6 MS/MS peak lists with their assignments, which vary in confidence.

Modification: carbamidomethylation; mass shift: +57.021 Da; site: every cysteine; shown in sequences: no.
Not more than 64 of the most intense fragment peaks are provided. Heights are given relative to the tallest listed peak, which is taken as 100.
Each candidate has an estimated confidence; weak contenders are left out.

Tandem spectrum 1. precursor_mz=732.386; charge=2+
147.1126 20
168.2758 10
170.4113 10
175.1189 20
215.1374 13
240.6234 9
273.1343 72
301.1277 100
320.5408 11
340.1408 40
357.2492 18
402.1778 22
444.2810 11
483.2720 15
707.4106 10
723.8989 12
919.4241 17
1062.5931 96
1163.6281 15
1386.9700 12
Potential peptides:
1. HYTPHVEGVSPLK | 99%
Protein: Putative H/ACA ribonucleoprotein complex subunit 4 (dkc-1, O17919); Observed mass: 1462.757 Da
Peak assignments:
147.1126 20 y1
168.2758 10 ?
170.4113 10 ?
175.1189 20 ?
215.1374 13 ?
240.6234 9 ?
273.1343 72 a2
301.1277 100 b2
320.5408 11 ?
340.1408 40 ?
357.2492 18 y3
402.1778 22 b3
444.2810 11 y4
483.2720 15 y9++
707.4106 10 ?
723.8989 12 ?
919.4241 17 ?
1062.5931 96 y10
1163.6281 15 ?
1386.9700 12 ?

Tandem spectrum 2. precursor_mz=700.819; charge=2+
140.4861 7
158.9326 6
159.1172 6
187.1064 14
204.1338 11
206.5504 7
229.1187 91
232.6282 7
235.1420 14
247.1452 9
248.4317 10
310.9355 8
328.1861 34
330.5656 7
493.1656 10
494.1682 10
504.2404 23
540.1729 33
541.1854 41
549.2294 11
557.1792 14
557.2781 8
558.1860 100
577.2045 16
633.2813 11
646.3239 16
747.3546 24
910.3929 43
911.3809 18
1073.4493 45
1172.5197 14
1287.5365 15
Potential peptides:
1. IDVYYNEANN[+0.9840]GK | 90%
2. IDVYYNEAN[+0.9840]NGK | 10%
Too few site-determining ions to place the modification firmly.
Observed mass: 1399.623 Da
Peak assignments (top candidate):
140.4861 7 ?
158.9326 6 ?
159.1172 6 ?
187.1064 14 y2-NH3
204.1338 11 y2
206.5504 7 ?
229.1187 91 b2
232.6282 7 ?
235.1420 14 ?
247.1452 9 ?
248.4317 10 ?
310.9355 8 ?
328.1861 34 b3
330.5656 7 ?
493.1656 10 ?
494.1682 10 ?
504.2404 23 y5
540.1729 33 ?
541.1854 41 ?
549.2294 11 ?
557.1792 14 ?
557.2781 8 ?
558.1860 100 ?
577.2045 16 ?
633.2813 11 y6
646.3239 16 ?
747.3546 24 ?
910.3929 43 y8
911.3809 18 ?
1073.4493 45 y9
1172.5197 14 y10
1287.5365 15 y11

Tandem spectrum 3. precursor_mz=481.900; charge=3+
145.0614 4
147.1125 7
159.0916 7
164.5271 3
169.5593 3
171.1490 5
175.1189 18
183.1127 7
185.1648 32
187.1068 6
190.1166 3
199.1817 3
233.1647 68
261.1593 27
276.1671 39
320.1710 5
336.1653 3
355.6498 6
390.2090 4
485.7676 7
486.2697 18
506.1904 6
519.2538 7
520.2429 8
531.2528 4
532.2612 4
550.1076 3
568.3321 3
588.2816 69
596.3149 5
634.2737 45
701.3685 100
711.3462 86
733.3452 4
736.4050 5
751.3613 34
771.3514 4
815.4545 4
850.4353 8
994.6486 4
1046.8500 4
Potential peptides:
1. RYYIDVN[+0.9840]ENTR | 85%
2. RYYIDVNEN[+0.9840]TR | 5%
Too few site-determining ions to place the modification firmly.
Protein: Transcriptional activator plp-1 (plp-1, Q94230); Observed mass: 1442.678 Da
Peak assignments (top candidate):
145.0614 4 ?
147.1125 7 ?
159.0916 7 ?
164.5271 3 ?
169.5593 3 ?
171.1490 5 ?
175.1189 18 y1
183.1127 7 ?
185.1648 32 ?
187.1068 6 ?
190.1166 3 ?
199.1817 3 ?
233.1647 68 ?
261.1593 27 ?
276.1671 39 y2
320.1710 5 b2
336.1653 3 ?
355.6498 6 ?
390.2090 4 y3
485.7676 7 ?
486.2697 18 ?
506.1904 6 ?
519.2538 7 y4
520.2429 8 ?
531.2528 4 ?
532.2612 4 ?
550.1076 3 ?
568.3321 3 ?
588.2816 69 ?
596.3149 5 b4
634.2737 45 y5
701.3685 100 ?
711.3462 86 b5
733.3452 4 y6
736.4050 5 ?
751.3613 34 ?
771.3514 4 ?
815.4545 4 ?
850.4353 8 ?
994.6486 4 ?
1046.8500 4 ?

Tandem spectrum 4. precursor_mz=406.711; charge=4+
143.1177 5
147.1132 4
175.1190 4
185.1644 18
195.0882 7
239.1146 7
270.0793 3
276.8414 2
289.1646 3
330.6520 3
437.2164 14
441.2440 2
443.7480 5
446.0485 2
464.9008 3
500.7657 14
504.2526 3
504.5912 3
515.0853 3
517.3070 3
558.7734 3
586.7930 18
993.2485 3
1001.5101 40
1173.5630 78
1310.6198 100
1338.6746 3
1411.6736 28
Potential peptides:
1. LVTHGDN[+0.9840]REQALNR | 55%
Observed mass: 1622.815 Da
Peak assignments:
143.1177 5 ?
147.1132 4 ?
175.1190 4 y1
185.1644 18 a2
195.0882 7 internal HG
239.1146 7 internal TH
270.0793 3 ?
276.8414 2 ?
289.1646 3 y2
330.6520 3 ?
437.2164 14 ?
441.2440 2 ?
443.7480 5 y7++
446.0485 2 ?
464.9008 3 ?
500.7657 14 ?
504.2526 3 y13+++
504.5912 3 y13+++ iso1
515.0853 3 ?
517.3070 3 ?
558.7734 3 y9++
586.7930 18 ?
993.2485 3 ?
1001.5101 40 y8
1173.5630 78 y10
1310.6198 100 y11
1338.6746 3 ?
1411.6736 28 y12

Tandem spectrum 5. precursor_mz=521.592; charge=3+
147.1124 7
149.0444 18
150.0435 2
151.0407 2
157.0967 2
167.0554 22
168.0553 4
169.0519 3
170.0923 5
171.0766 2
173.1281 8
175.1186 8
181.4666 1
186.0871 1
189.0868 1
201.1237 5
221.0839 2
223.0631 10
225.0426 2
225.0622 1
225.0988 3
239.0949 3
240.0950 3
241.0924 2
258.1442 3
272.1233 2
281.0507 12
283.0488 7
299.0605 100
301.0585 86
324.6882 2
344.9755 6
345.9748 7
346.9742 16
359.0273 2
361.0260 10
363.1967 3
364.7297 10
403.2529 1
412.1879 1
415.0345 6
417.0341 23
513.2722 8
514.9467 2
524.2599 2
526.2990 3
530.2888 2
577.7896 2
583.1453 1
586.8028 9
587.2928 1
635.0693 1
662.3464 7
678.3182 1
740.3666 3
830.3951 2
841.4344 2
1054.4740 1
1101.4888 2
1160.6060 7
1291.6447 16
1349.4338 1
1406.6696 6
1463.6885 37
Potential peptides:
1. VGDMINRN[+0.9840]ALDTSR | 60%
2. VGDMIN[+0.9840]RNALDTSR | 35%
Too few site-determining ions to place the modification firmly.
Protein: Eukaryotic initiation factor 4A (inf-1, P27639); Observed mass: 1561.754 Da
Peak assignments (top candidate):
147.1124 7 ?
149.0444 18 ?
150.0435 2 ?
151.0407 2 ?
157.0967 2 b2
167.0554 22 ?
168.0553 4 ?
169.0519 3 ?
170.0923 5 ?
171.0766 2 ?
173.1281 8 ?
175.1186 8 y1
181.4666 1 ?
186.0871 1 ?
189.0868 1 ?
201.1237 5 ?
221.0839 2 ?
223.0631 10 ?
225.0426 2 ?
225.0622 1 ?
225.0988 3 ?
239.0949 3 ?
240.0950 3 ?
241.0924 2 ?
258.1442 3 ?
272.1233 2 b3
281.0507 12 ?
283.0488 7 ?
299.0605 100 ?
301.0585 86 ?
324.6882 2 ?
344.9755 6 ?
345.9748 7 ?
346.9742 16 ?
359.0273 2 ?
361.0260 10 ?
363.1967 3 y3
364.7297 10 ?
403.2529 1 ?
412.1879 1 ?
415.0345 6 ?
417.0341 23 ?
513.2722 8 ?
514.9467 2 ?
524.2599 2 y9++
526.2990 3 ?
530.2888 2 ?
577.7896 2 ?
583.1453 1 ?
586.8028 9 ?
587.2928 1 ?
635.0693 1 ?
662.3464 7 y6
678.3182 1 ?
740.3666 3 ?
830.3951 2 ?
841.4344 2 ?
1054.4740 1 ?
1101.4888 2 ?
1160.6060 7 y10
1291.6447 16 y11
1349.4338 1 ?
1406.6696 6 y12
1463.6885 37 y13

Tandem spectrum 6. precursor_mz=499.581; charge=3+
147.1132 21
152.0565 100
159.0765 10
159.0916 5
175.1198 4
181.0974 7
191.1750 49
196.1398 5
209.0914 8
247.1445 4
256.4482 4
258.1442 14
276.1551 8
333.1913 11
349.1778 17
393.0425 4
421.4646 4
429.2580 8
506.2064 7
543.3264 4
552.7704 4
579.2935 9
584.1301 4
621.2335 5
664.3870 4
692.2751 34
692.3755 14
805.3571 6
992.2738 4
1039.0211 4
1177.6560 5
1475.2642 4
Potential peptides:
1. KYTWILADS[+27.9949]DEK | 90%
Protein: Conserved secreted protein (stha-3, Q9XWS6); Observed mass: 1495.721 Da
Peak assignments:
147.1132 21 y1
152.0565 100 ?
159.0765 10 ?
159.0916 5 immonium W
175.1198 4 ?
181.0974 7 ?
191.1750 49 ?
196.1398 5 ?
209.0914 8 ?
247.1445 4 ?
256.4482 4 ?
258.1442 14 y2-H2O
276.1551 8 y2
333.1913 11 ?
349.1778 17 ?
393.0425 4 ?
421.4646 4 ?
429.2580 8 ?
506.2064 7 y4
543.3264 4 ?
552.7704 4 y9++
579.2935 9 b4
584.1301 4 ?
621.2335 5 y5
664.3870 4 ?
692.2751 34 y6
692.3755 14 b5
805.3571 6 y7
992.2738 4 ?
1039.0211 4 ?
1177.6560 5 ?
1475.2642 4 ?

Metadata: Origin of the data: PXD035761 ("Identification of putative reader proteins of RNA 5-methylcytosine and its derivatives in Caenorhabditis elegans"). The biological material was derived from Caenorhabditis elegans. The digestion used trypsin. Run on Q Exactive. Charge deconvolution was applied to those fragments whose charge was readable.